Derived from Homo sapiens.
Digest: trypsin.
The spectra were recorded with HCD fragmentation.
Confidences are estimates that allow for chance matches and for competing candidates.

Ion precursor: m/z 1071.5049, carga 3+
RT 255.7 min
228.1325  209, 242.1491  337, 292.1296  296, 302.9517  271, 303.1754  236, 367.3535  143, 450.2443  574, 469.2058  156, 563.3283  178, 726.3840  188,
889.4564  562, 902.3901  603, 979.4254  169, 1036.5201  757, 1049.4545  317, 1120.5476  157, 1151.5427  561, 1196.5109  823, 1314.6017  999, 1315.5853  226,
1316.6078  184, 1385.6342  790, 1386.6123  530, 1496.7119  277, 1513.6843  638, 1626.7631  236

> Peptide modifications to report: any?
Nope.

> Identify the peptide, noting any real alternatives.
SPEGMSLAEFFYQVLQAYDFYYLFQR
Assignment confidence: 99%
Lower-ranked matches: none found

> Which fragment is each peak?
228.1325 internal-QV
242.1491 internal-LQ
292.1296 internal-YQ
303.1754 y2
450.2443 y3
563.3283 y4
726.3840 y5
889.4564 y6
902.3901 b9
1036.5201 y7
1049.4545 b10
1151.5427 y8
1196.5109 b11
1314.6017 y9
1385.6342 y10
1496.7119 y11-NH3
1513.6843 y11
1626.7631 y12